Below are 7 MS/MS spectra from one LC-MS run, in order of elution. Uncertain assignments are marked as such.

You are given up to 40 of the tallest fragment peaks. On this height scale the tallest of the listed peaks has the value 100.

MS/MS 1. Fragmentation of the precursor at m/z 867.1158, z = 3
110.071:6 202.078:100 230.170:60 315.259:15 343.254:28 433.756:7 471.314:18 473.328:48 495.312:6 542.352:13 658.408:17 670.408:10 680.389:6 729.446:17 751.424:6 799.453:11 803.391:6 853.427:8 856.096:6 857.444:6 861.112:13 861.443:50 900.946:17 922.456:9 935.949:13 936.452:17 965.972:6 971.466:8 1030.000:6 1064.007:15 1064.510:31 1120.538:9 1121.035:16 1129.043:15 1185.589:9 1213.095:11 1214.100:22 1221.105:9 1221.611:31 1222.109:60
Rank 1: no confident match

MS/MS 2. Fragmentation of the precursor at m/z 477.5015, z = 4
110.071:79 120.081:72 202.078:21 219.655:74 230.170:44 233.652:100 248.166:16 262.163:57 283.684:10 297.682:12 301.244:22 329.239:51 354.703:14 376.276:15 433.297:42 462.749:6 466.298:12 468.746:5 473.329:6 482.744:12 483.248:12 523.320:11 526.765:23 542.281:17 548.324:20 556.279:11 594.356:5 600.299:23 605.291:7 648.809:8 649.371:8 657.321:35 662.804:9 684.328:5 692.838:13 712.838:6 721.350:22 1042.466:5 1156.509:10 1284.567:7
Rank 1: none found

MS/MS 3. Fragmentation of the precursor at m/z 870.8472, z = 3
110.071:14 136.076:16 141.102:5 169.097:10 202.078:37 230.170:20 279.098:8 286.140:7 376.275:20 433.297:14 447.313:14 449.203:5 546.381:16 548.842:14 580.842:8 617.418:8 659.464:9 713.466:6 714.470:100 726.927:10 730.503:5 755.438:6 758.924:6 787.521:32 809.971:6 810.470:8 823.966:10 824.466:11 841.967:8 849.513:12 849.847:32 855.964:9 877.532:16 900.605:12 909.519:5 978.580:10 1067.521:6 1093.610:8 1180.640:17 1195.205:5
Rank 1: [+229.1629]-TM[+15.9949]IK[+229.1629]PDAVADGHIGAILGK[+229.1629]
Confidence in the match: 98%
Annotated peaks: {"110.07": "imm H", "230.17": "cleaved tag", "286.14": "internal DAV", "376.28": "y1", "433.30": "y2", "546.38": "y3", "580.84": "b6++", "659.46": "y4", "730.50": "y5", "758.92": "b10++", "787.52": "y6", "849.51": "p-CH4SO+++", "849.85": "p-CH4SO+++ isotope", "855.96": "b12++", "900.61": "y7"}

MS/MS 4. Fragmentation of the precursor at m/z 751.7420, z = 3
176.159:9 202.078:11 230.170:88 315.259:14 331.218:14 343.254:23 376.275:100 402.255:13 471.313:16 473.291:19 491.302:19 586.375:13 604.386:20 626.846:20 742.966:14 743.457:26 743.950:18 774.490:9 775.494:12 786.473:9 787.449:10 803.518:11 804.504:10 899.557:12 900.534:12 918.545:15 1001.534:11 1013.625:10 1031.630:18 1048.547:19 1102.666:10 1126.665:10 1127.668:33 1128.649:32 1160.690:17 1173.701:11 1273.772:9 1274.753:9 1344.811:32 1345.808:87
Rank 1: no reliable match

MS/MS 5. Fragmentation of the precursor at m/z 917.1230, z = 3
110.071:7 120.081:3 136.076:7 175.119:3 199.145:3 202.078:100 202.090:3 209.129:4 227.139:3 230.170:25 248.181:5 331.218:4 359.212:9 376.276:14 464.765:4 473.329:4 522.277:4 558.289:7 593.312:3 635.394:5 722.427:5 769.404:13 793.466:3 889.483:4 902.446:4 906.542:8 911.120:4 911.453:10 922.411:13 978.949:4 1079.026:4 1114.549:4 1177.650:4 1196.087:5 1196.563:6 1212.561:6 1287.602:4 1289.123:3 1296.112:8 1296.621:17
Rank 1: [+229.1629]-EYATSTNTDIFAYDLASGTTK[+229.1629] and a sodium ion in place of a proton (+21.982 Da), position not fixed by the fragments
Confidence in the match: 40%
Annotated peaks: {"120.08": "imm F", "136.08": "imm Y", "230.17": "cleaved tag", "331.22": "a1", "359.21": "b1", "376.28": "y1", "522.28": "b2", "593.31": "b3", "635.39": "y4", "722.43": "y5", "769.40": "y12++", "793.47": "y6", "906.54": "y7", "911.12": "p-H2O+++", "911.45": "p-NH3+++", "1079.03": "y18++", "1114.55": "y19++", "1196.09": "y20++", "1212.56": "b9"}

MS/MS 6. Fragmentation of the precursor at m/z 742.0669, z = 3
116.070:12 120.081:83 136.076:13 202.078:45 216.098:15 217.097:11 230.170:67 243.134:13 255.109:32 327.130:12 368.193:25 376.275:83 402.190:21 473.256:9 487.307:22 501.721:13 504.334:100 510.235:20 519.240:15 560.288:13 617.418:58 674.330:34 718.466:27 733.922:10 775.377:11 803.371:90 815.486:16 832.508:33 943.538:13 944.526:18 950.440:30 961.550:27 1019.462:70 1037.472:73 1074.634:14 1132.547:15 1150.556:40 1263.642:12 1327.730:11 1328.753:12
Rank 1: [+229.1629]-ENSNEFSIIQ[+0.9840]NTLQK[+229.1629]
Confidence in the match: 90%
Other contenders: [+229.1629]-ENSNEFSIIQN[+0.9840]TLQK[+229.1629] (5%)
The peaks do not settle the modification site.
Annotated peaks (top candidate): {"120.08": "imm F", "216.10": "internal NT", "230.17": "cleaved tag", "243.13": "internal IQ[+0.9840]", "376.28": "y1", "473.26": "b2", "487.31": "y2-NH3", "504.33": "y2", "560.29": "b3", "617.42": "y3", "674.33": "b4", "718.47": "y4", "775.38": "a5", "803.37": "b5", "815.49": "y5-NH3", "832.51": "y5", "943.54": "y6-H2O", "944.53": "y6-NH3", "950.44": "b6", "961.55": "y6", "1019.46": "b7-H2O", "1037.47": "b7", "1074.63": "y7", "1132.55": "b8-H2O", "1150.56": "b8", "1263.64": "b9"}

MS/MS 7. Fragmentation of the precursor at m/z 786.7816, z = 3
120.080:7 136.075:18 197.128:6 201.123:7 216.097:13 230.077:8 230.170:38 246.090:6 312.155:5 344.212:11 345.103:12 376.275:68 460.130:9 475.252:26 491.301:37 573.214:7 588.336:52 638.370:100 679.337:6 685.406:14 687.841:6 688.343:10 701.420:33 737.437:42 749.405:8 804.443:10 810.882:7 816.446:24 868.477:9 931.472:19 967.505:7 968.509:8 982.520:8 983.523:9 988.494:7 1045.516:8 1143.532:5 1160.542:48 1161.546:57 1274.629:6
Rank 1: none found

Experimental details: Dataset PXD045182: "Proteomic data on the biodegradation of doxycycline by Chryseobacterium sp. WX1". Sample origin: Chryseobacterium sp. P567. Experimental condition: strain: WX1; material: cells; time: 24 h; medium: doxycycline degradation medium. The peptides result from digestion with trypsin. Mass spectrometer Orbitrap Exploris 480, fragmentation HCD.